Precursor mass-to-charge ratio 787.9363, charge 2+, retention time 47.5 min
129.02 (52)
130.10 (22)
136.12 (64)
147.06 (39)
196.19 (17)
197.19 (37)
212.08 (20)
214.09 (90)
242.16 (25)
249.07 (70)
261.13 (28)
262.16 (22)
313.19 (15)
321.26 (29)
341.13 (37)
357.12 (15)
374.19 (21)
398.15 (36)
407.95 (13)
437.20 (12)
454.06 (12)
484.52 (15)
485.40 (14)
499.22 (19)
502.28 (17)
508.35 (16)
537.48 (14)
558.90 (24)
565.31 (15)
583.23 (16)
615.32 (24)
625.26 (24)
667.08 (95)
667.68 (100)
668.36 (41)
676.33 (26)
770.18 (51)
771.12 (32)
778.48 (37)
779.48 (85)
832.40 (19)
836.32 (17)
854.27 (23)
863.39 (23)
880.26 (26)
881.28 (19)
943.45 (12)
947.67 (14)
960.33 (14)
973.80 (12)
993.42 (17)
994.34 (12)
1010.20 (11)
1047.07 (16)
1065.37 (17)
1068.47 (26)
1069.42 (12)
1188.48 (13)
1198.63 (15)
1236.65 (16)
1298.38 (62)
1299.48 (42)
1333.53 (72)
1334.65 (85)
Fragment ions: y1-H2O 129.02 | y1 147.06 | a2 214.09 | b2 or y2-H2O 242.16 | b3-H2O 321.26 | y3-NH3 357.12 | y3 374.19 | y4 502.28 | b5-NH3 565.31 | y5 615.32 | y11(2+) 667.68 | p-H2O(2+) 778.48 | y7-NH3 863.39 | y7 880.26 | y7+i 881.28 | b8-NH3 943.45 | b8 960.33 | y8 993.42 | y8+i 994.34 | y10 1236.65 | y11 1333.53
Putative peptide: QLPNELQHLQNLK [near certain]
Elemental formula: C69H115N21O21
Calculated mass: 1573.8576 Da
Cleavages seen: 8 of 12

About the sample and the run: The origin of the sample is Xenopus laevis. Experimental condition: material: egg extract; extract: biotinylated H3.3 N-terminal tail peptide pull-down, streptavidin beads. enzyme=trypsin. The measurements used Orbitrap Fusion as the mass spectrometer and HCD for fragmentation. Fragment masses are of low resolution, good to about 0.5 m/z.